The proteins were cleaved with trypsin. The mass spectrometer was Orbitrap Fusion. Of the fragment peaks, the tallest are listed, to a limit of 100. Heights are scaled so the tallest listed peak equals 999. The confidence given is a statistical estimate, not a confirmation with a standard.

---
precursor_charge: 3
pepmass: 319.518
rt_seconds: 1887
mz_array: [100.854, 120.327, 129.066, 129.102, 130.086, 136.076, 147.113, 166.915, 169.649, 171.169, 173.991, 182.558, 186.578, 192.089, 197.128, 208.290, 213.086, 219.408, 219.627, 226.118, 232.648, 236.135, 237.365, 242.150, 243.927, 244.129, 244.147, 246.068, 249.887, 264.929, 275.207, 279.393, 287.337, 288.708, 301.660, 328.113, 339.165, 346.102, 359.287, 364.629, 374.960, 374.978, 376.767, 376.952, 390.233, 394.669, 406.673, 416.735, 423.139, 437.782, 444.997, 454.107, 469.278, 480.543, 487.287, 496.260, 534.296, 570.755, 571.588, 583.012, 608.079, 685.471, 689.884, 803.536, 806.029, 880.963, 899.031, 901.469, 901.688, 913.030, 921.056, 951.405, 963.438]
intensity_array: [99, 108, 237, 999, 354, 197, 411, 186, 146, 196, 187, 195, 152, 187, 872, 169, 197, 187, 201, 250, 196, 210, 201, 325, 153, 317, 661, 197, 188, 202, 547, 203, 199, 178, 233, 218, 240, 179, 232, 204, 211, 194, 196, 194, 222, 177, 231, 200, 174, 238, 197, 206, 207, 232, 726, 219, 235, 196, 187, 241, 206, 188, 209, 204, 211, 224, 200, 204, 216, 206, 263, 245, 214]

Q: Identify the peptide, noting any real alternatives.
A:
- LQIDPDKK (99%)

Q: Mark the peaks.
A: y1-H2O at 129.10 | y1-NH3 at 130.09 | y1 at 147.11 | b2 at 242.15 | y4++ at 244.15 | y2 at 275.21 | y5++ at 301.66 | internal-DPD at 328.11 | y3 at 390.23 | y4-H2O at 469.28 | y4 at 487.29